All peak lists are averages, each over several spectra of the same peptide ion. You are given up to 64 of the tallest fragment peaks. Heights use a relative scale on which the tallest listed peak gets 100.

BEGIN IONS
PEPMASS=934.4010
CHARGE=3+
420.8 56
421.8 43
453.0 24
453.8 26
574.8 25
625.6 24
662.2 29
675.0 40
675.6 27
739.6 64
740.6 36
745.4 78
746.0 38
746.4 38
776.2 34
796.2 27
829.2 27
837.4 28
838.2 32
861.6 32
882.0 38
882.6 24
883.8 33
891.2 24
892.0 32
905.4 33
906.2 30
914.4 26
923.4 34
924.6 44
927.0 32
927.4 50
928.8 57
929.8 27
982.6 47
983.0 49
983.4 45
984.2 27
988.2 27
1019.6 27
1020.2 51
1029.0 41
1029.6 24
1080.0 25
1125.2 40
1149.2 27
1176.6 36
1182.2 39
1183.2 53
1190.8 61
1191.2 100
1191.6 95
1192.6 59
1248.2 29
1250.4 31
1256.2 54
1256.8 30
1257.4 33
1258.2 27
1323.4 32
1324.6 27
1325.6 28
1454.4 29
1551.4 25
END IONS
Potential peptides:
  LYDQADMGGQMIEVTEDC[+57.0215]PNIMDR - probable
Chemical formula: C114H181N31O43S4 | Bonds covered: 11 of 23
Fragment assignments:
- b21(2+), 1191.2
- y6, 745.4
- y12(2+), 739.6
- y3, 420.8
- b22(2+), 1256.2
- y8, 1020.2
- y17(2+), 983.0
- b18(2+), 1029.0
- b14(2+), 776.2
- y7, 905.4
- b12, 1323.4
- y14(2+), 861.6
- y10, 1250.4
- b12(2+), 662.2
- b7, 837.4
- y13(2+), 796.2
- b12 13C, 1324.6
- y9, 1149.2
- b14, 1551.4
- y7(2+), 453.0
- b16(2+), 891.2
- y10(2+), 625.6

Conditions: Species: Danio rerio. Fragmentation used: CID. MS2 resolution: low (0.5 m/z tolerance).